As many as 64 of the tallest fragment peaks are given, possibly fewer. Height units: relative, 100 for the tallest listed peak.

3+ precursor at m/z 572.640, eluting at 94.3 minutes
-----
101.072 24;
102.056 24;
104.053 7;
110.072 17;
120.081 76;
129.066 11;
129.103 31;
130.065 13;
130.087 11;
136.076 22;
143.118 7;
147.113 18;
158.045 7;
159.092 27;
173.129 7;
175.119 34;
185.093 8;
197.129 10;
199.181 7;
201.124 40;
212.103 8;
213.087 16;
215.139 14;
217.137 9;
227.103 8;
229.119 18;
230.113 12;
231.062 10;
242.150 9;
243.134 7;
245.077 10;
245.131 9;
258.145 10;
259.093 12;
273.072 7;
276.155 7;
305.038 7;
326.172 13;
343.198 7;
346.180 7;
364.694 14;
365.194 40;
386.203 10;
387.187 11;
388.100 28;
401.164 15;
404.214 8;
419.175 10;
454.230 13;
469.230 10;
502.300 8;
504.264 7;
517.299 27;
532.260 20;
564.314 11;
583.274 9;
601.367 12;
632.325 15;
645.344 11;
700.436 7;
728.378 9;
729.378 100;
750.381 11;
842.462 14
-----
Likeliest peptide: WTMLITQLPDIQEK [almost certain, 99%]
PTMs: none; Intensity explained: 49%; Bond coverage: 10 of 13; Taxon: Homo sapiens; Measured neutral mass: 1714.898 Da
Peak assignments:
ion	m/z
immonium Q	101.072
immonium E	102.056
immonium M	104.053
y1-H2O	129.103
y1-NH3	130.087
y1	147.113
immonium W	159.092
y2-H2O	258.145
y2	276.155
LPD internal	326.172
ITQ internal	343.198
TML internal	346.180
y6^2	365.194
y3-H2O	386.203
y3-NH3	387.187
b3-H2O	401.164
y3	404.214
b3	419.175
QLPD internal	454.230
a4	504.264
y4	517.299
b4	532.260
PDIQE internal	583.274
y5	632.325
b5	645.344
b6-H2O	728.378
y6	729.378
y7	842.462

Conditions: The sample was obtained from Homo sapiens. Sample conditions: material: bladder tissue; method: LC-MS/MS, Q Exactive HF. For digestion, trypsin was used. The fragments were produced by HCD.